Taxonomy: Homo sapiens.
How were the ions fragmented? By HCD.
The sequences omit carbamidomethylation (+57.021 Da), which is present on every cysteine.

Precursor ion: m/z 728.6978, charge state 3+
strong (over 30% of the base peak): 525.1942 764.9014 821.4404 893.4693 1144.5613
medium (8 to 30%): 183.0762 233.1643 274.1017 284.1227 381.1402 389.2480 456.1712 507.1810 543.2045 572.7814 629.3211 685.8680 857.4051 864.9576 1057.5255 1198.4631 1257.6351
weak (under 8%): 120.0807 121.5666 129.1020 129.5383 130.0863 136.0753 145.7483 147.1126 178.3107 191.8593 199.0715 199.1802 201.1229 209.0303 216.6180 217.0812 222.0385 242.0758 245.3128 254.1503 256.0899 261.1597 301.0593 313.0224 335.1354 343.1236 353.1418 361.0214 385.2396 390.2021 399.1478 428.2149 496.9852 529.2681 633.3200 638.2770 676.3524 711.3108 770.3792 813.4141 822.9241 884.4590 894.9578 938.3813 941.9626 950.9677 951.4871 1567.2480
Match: [Gln->pyro-Glu]-QATDGSLASILSSLSHDEKKGG (confident, 99%)
Chemical formula: C91H150N26O36 | Calculated monoisotopic mass: 2183.0706 Da | Precursor error: +0.4 ppm | Matched intensity: 77% | From protein: NADPH oxidase 1 (NOX1, Q9Y5S8) | Position in protein: 131-152 | Organism: Homo sapiens | Precursor neutral mass: 2183.072 Da | Residues whose order the peaks leave open: Q1-A2, A8-S9, S13-L14, D17-E18, K20-G22
Labelled peaks: y3 = 261.1597, y4 = 389.2480, y6 = 633.3200, y7 = 770.3792, y8 = 857.4051, y10 = 1057.5255, y10^2+ = 529.2681, y11 = 1144.5613, y11^2+ = 572.7814, y12 = 1257.6351, y12^2+ = 629.3211, y13^2+ = 685.8680, y15^2+ = 764.9014, y16^2+ = 821.4404, y17^2+ = 864.9576, y18^2+ = 893.4693, y19^2+ = 950.9677, b2 = 183.0762, b3 = 284.1227, b4 = 399.1478, b5 = 456.1712, b6 = 543.2045, y18-H2O^2+ = 884.4590, y19-H2O^2+ = 941.9626, b4-H2O = 381.1402, b6-H2O = 525.1942, b7-H2O = 638.2770, int. TD-H2O = 199.0715, int. SL = 201.1229, int. TD = 217.0812, int. TDG-H2O = 256.0899, int. TDG = 274.1017